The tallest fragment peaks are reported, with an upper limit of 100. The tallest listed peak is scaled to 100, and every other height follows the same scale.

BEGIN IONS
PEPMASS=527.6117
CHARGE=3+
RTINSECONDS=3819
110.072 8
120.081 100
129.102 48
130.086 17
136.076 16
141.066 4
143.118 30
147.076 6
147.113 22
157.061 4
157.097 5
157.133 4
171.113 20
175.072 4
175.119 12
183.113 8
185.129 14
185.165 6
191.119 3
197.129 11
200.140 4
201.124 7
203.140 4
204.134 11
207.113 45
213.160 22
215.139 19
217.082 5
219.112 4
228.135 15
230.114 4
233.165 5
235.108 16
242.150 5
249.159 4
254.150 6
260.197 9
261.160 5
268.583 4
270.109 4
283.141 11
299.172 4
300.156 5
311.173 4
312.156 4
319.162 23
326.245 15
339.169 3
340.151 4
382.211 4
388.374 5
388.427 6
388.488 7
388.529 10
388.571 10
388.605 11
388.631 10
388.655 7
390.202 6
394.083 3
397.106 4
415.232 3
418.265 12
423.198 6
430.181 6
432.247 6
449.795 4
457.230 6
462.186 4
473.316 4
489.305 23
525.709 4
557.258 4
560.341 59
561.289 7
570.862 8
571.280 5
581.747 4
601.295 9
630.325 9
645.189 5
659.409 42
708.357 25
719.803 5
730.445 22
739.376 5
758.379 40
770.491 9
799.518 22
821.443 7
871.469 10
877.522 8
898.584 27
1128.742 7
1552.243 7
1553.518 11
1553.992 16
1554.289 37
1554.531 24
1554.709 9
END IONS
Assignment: SSADTLEFAVAASALK (0.99)
Modifications: none
Formula: C69H113N17O25
Backbone bonds with an ion: 10 of 15
Protein match: Kinase, PfkB family (FUT82_03075, A0A0B7GU92)
Position in protein: 297-312
Order not fixed by the main ion series: A3-T5, L6-E7, S13-A14
Assignments: y1 +K at 147.113, y2 +L at 260.197, y4 +SA at 418.265, y5 +A at 489.305, y6 +A at 560.341, y7 +V at 659.409, y8 +A at 730.445, y9 +F at 877.522, b2 +SS at 175.072, b5 +ADT at 462.186, y1-H2O at 129.102, y1-NH3 at 130.086, y4-NH3++ at 201.124, b2-H2O at 157.061, b6-H2O at 557.258, a2 at 147.076, int(AAS) at 230.114, int(AVA) at 242.150, int(LEF) at 390.202, F immonium at 120.081

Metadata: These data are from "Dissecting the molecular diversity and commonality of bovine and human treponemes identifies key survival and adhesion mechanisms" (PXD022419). Digestion of the proteins employed trypsin. Instrument | Q Exactive.